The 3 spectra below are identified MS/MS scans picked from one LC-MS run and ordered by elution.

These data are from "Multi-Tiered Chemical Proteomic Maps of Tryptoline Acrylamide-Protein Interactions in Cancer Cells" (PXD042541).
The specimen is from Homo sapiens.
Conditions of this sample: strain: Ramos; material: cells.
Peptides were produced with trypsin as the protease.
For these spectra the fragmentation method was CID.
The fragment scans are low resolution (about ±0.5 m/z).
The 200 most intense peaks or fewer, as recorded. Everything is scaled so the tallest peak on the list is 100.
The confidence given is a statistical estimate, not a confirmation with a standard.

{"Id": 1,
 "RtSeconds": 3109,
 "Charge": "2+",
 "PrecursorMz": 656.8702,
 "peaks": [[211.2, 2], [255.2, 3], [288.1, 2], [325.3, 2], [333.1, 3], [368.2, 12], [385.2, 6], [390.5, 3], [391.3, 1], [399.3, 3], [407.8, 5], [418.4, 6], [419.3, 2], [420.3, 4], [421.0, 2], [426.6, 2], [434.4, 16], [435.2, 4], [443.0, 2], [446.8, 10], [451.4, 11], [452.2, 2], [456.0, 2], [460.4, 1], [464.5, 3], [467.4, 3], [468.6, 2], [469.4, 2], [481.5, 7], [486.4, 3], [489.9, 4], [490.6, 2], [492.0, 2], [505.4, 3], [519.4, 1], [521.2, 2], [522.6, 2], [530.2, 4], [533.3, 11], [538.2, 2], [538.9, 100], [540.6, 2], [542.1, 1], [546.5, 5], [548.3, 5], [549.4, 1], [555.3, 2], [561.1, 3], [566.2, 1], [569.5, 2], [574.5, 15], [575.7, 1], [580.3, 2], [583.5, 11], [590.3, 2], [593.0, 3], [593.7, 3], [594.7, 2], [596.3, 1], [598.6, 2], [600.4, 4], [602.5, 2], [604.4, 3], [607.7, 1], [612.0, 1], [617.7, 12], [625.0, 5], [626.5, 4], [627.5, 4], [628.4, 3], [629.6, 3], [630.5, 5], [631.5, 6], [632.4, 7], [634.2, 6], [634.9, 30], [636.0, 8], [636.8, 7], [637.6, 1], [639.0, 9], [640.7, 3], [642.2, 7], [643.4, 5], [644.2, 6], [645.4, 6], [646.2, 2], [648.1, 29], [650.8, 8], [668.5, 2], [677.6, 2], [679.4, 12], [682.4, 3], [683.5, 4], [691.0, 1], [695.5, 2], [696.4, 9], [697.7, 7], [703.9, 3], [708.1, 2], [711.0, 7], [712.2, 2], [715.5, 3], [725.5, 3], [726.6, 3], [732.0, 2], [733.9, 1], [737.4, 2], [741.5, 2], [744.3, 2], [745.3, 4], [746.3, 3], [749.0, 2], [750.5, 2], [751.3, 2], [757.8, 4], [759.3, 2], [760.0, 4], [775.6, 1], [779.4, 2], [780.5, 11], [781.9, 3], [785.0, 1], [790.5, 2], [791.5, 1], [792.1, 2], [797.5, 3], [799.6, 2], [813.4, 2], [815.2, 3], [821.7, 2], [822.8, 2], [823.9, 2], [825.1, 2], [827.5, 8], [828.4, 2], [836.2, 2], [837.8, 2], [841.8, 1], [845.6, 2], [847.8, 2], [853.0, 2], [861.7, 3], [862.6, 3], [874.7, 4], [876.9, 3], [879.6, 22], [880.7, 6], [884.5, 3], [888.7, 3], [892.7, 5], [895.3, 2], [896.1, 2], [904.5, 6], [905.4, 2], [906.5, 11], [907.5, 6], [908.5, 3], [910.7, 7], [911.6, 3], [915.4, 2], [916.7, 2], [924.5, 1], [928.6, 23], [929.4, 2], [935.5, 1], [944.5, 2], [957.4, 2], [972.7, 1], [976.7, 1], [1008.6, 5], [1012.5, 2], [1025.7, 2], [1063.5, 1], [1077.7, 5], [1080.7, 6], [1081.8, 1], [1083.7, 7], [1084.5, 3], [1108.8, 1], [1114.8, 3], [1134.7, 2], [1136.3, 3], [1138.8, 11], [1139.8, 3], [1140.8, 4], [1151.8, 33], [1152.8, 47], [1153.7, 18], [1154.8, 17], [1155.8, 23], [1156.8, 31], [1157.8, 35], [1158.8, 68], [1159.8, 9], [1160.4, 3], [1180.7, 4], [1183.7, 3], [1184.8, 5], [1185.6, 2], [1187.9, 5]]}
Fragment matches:
mz,ion
368.2,y3-NH3
385.2,y3
434.4,b1
435.2,b1 iso1
486.4,y4
505.4,a2
533.3,b2
648.1,p-H2O++
668.5,a3
696.4,b3
780.5,y6
827.5,b4
828.4,b4 iso1
879.6,y7
880.7,y7 iso1
928.6,b5
929.4,b5 iso1
1138.8,b7
1139.8,b7 iso1
Hits:
  (tmtpro)-EVYMTPLR - fairly confident
Source protein: Condensin complex subunit 3 (NCAPG, Q9BPX3) | Taxon: Homo sapiens | Order not fixed by the main ion series: P6-L7

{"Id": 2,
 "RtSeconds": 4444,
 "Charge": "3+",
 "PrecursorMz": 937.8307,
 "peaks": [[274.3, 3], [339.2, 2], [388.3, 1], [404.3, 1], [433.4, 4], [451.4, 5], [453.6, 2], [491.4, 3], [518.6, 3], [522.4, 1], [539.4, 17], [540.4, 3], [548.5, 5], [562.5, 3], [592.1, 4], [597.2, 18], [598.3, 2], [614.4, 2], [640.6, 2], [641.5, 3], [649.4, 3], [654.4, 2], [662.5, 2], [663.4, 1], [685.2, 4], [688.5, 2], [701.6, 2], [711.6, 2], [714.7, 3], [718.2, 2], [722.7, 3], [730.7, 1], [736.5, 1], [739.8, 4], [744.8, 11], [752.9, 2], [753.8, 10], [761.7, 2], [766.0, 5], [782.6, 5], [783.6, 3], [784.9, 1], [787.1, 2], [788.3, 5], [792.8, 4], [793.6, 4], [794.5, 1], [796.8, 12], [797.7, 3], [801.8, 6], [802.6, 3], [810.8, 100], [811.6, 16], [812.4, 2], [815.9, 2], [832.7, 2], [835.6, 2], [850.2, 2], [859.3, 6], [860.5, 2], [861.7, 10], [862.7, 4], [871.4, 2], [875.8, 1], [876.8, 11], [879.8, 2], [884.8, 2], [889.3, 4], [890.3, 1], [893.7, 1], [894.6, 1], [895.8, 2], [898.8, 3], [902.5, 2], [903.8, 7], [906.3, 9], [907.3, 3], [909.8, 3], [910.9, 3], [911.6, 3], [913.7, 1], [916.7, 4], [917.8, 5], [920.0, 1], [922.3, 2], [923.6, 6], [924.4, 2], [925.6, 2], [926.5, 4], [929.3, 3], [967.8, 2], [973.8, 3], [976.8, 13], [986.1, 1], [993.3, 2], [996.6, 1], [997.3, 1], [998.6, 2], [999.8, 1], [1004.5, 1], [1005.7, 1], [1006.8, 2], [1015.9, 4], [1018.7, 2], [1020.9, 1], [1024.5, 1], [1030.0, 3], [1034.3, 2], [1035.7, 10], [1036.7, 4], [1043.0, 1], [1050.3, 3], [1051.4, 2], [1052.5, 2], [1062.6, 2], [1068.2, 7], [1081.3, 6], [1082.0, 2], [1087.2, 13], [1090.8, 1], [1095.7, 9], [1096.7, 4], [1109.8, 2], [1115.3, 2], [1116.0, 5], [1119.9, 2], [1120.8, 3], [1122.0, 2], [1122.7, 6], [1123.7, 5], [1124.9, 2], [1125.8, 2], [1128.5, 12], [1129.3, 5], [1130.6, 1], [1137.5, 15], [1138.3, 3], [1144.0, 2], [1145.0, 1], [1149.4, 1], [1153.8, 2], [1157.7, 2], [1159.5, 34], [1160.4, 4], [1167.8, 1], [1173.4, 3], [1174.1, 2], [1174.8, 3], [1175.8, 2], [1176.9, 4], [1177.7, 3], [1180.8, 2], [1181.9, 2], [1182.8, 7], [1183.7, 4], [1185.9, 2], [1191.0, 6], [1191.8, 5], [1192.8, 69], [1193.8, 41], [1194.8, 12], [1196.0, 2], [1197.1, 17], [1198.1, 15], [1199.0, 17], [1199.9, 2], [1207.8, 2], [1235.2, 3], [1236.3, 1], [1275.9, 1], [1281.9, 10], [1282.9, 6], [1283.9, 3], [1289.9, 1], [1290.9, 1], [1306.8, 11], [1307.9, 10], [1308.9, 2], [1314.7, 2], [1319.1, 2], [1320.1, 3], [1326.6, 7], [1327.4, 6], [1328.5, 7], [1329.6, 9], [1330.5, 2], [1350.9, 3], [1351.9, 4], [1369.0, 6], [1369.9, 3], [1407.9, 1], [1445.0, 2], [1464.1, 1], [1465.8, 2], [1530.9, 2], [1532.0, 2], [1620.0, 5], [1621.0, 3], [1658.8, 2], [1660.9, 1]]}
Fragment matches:
mz,ion
539.4,y5
540.4,y5 iso1
562.5,b3
597.2,y12++
640.6,y6
744.8,b12-H2O++
753.8,b12++
766.0,y15++
782.6,y8
783.6,y8 iso1
810.8,b13++
911.6,y9
998.6,y10
999.8,y10 iso1
1035.7,b8
1036.7,b8 iso1
1095.7,y11
1096.7,y11 iso1
1128.5,b20-H2O++ or b20-NH3++
1137.5,b20++
1182.8,b9
1183.7,b9 iso1
1192.8,y12
1193.8,y12 iso1
1281.9,b10
1282.9,b10 iso1
1306.8,y13
1307.9,y13 iso1
1369.0,b11
1369.9,b11 iso1
1530.9,y15
1532.0,y15 iso1
1620.0,b13
1621.0,b13 iso1
Hits:
  (tmtpro)-GSISSGLEFVSHNPPSEAATPPVAR - confident
Source protein: Ataxin-2 (ATXN2, Q99700) | Taxon: Homo sapiens | Order not fixed by the main ion series: G1-I3, S4-E8, P21-R25

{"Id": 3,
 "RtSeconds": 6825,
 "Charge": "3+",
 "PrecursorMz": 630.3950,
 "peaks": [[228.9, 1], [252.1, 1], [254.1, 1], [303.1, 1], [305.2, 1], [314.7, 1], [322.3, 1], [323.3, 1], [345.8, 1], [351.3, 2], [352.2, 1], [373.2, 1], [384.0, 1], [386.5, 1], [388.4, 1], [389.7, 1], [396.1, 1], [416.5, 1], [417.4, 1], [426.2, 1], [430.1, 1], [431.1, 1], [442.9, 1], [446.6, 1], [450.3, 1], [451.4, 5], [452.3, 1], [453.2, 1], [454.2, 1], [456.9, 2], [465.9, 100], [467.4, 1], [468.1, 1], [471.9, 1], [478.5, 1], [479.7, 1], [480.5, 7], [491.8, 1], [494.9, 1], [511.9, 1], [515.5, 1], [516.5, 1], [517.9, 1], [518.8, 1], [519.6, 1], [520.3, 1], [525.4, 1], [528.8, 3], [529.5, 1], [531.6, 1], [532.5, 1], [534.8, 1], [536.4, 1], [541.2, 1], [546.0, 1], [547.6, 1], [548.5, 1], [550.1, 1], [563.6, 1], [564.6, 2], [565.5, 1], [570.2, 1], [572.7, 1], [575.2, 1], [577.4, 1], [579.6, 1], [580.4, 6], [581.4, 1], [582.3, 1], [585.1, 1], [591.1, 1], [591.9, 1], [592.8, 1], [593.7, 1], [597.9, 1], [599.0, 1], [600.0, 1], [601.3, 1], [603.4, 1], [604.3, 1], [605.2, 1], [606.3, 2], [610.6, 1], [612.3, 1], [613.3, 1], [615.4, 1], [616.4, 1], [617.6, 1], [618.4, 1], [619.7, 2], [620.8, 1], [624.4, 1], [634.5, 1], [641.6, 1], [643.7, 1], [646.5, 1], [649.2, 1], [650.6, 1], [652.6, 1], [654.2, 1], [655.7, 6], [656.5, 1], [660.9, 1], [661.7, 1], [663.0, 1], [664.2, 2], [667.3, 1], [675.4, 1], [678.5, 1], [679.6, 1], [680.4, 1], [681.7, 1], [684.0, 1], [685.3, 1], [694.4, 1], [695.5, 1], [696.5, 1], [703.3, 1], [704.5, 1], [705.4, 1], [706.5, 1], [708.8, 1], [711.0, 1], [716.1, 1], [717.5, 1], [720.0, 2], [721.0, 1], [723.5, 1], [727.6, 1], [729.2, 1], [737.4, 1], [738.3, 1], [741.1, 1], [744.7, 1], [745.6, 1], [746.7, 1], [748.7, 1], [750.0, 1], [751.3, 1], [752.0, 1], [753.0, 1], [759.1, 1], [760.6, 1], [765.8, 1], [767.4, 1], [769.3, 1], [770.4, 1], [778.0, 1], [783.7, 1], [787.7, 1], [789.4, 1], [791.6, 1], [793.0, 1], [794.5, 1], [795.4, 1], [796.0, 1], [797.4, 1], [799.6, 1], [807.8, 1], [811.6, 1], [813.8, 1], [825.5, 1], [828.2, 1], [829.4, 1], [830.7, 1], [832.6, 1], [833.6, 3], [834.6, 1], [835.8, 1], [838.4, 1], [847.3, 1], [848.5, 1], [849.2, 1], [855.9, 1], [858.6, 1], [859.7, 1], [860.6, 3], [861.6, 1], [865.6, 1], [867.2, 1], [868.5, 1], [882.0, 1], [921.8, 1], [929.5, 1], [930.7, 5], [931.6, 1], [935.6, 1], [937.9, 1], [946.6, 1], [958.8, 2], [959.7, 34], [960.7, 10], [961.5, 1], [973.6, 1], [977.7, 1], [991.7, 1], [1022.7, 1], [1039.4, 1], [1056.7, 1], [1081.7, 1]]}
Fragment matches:
mz,ion
451.4,y1
452.3,y1 iso1
465.9,y6++
480.5,b6++
528.8,b7++
580.4,y2
581.4,y2 iso1
655.7,b10++
720.0,b11++
833.6,y5
834.6,y5 iso1
860.6,b5
861.6,b5 iso1
930.7,y6
931.6,y6 iso1
959.7,b6
960.7,b6 iso1
Hits:
  (tmtpro)-TLILDVPPGVEK(tmtpro) - fairly confident
Source protein: Receptor-type tyrosine-protein phosphatase C (PTPRC, P08575) | Taxon: Homo sapiens | Order not fixed by the main ion series: T1-D5, P8-V10